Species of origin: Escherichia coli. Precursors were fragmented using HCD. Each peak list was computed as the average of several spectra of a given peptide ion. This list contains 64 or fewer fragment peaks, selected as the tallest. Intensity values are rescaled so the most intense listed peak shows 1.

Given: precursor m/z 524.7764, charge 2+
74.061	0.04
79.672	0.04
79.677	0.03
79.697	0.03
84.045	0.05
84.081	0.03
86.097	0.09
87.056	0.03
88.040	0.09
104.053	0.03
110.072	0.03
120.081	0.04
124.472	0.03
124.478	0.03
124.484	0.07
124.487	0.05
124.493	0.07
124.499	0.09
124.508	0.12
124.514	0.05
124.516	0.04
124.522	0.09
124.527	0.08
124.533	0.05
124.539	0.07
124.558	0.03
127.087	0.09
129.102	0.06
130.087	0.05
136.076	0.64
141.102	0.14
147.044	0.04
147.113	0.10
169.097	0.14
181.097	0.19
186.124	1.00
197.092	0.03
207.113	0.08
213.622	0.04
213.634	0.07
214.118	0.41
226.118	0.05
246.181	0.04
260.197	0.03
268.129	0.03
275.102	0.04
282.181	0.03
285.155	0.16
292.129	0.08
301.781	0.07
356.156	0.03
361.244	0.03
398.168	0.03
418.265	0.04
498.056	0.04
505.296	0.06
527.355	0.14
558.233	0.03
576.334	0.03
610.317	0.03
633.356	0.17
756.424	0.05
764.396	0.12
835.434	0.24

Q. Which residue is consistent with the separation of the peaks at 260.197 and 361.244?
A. The observed gap, 101.047, agrees with the residue mass of threonine (T), 101.048.

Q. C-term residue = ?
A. Lysine, written K.

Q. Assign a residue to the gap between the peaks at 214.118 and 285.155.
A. They sit 71.037 apart, and that matches alanine (A) (residue mass 71.037).

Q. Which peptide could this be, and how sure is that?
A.
1. NVAMGASGTIK	very strong

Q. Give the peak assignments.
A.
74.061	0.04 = Imm-T
79.672	0.04 = none
79.677	0.03 = none
79.697	0.03 = none
84.045	0.05 = none
84.081	0.03 = Imm-K-17
86.097	0.09 = Imm-L/I
87.056	0.03 = a1
88.040	0.09 = none
104.053	0.03 = Imm-M
110.072	0.03 = none
120.081	0.04 = none
124.472	0.03 = none
124.478	0.03 = none
124.484	0.07 = none
124.487	0.05 = none
124.493	0.07 = none
124.499	0.09 = none
124.508	0.12 = none
124.514	0.05 = none
124.516	0.04 = none
124.522	0.09 = none
124.527	0.08 = none
124.533	0.05 = none
124.539	0.07 = none
124.558	0.03 = none
127.087	0.09 = none
129.102	0.06 = y1-18
130.087	0.05 = y1-17
136.076	0.64 = none
141.102	0.14 = none
147.044	0.04 = none
147.113	0.10 = y1
169.097	0.14 = none
181.097	0.19 = none
186.124	1.00 = a2
197.092	0.03 = b2-17
207.113	0.08 = none
213.622	0.04 = none
213.634	0.07 = none
214.118	0.41 = b2
226.118	0.05 = none
246.181	0.04 = none
260.197	0.03 = y2
268.129	0.03 = b3-17
275.102	0.04 = none
282.181	0.03 = none
285.155	0.16 = b3
292.129	0.08 = none
301.781	0.07 = none
356.156	0.03 = none
361.244	0.03 = y3
398.168	0.03 = none
418.265	0.04 = y4
498.056	0.04 = none
505.296	0.06 = y5
527.355	0.14 = none
558.233	0.03 = none
576.334	0.03 = y6
610.317	0.03 = none
633.356	0.17 = y7
756.424	0.05 = none
764.396	0.12 = y8
835.434	0.24 = y9

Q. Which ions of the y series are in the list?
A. y1, y2, y3, y4, y5, y6, y7, y8 and y9.

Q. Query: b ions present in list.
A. b2 and b3.

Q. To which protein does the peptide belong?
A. Exopolyphosphatase (ppx, P0AFL6), residues 211 to 221.